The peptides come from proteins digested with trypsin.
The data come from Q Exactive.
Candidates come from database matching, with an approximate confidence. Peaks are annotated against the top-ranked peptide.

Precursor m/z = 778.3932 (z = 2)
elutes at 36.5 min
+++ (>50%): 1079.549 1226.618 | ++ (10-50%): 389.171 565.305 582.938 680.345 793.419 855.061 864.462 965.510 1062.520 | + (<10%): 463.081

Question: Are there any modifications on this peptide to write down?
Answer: No.

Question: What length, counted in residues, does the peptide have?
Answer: It has 13 residues.

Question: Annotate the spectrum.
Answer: y4 = 565.31 | y5 = 680.35 | y6 = 793.42 | y7 = 864.46 | y8 = 965.51 | y9 = 1079.55 | y10 = 1226.62 | y9-NH3 = 1062.52

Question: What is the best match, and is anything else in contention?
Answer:
  SELFNTALDQYVR [0.99]